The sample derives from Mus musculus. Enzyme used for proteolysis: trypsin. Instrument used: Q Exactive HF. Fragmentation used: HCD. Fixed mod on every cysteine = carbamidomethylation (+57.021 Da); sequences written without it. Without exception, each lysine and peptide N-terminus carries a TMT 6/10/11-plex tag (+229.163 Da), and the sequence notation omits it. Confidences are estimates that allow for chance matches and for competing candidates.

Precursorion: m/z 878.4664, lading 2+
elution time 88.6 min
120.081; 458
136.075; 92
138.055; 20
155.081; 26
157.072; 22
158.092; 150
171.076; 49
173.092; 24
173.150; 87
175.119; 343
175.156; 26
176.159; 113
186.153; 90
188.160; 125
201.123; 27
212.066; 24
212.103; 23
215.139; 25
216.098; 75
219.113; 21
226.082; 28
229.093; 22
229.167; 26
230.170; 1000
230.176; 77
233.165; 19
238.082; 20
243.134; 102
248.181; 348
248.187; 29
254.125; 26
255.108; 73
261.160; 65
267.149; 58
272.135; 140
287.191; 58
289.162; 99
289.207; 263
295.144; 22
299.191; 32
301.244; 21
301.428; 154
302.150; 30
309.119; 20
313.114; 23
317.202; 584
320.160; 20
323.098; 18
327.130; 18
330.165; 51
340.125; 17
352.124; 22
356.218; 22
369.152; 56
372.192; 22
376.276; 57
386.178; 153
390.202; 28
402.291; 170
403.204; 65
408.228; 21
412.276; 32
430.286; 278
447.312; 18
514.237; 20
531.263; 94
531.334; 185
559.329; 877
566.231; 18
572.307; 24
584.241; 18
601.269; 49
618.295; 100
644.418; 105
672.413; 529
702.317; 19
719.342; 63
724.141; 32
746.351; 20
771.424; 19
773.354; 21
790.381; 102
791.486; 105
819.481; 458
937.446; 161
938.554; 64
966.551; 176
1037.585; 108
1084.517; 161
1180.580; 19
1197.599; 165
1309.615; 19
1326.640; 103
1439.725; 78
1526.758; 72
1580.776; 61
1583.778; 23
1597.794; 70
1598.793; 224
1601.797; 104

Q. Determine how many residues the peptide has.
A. Residues: 13.

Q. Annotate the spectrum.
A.
F immonium: 120.081
int AT-H2O: 155.081
y1-NH3: 158.092
int AT: 173.092
y1: 175.119
int LE-CO: 215.139
int SQ: 216.098
int FA: 219.113
int NN: 229.093
tag ion: 230.170
int LF-CO: 233.165
int LE: 243.134
int LF: 261.160
int FF-CO: 267.149
y2-NH3: 272.135
y2: 289.162
a1: 289.207
int FF: 295.144
int FAT-H2O: 302.150
b1: 317.202
int FAT: 320.160
int LEL: 356.218
int ELF-H2O: 372.192
y3-NH3: 386.178
int ELF: 390.202
a2: 402.291
y3: 403.204
int LFF: 408.228
b2-H2O: 412.276
b2: 430.286
y4-NH3: 514.237
y4: 531.263
a3: 531.334
b3: 559.329
y5-NH3: 601.269
y5: 618.295
a4: 644.418
b4: 672.413
y6-NH3: 702.317
y6: 719.342
y7-NH3: 773.354
y7: 790.381
a5: 791.486
b5: 819.481
y8: 937.446
a6: 938.554
b6: 966.551
b7: 1037.585
y9: 1084.517
y10-NH3: 1180.580
y10: 1197.599
y11-NH3: 1309.615
y11: 1326.640
y12: 1439.725

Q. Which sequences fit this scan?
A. SLELFFATSQNNR
Confidence in the match: 0.99

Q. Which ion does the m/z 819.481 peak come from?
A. The peak at m/z 819.481 is assigned to b5, which represents the first 5 residues (SLELF), charge 1+.

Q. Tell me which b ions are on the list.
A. b1, b2, b3, b4, b5, b6 and b7.

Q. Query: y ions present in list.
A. y1, y2, y3, y4, y5, y6, y7, y8, y9, y10, y11 and y12.

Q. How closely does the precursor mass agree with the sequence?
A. The mass error is +1.6 ppm, as the calculated m/z is 878.4650.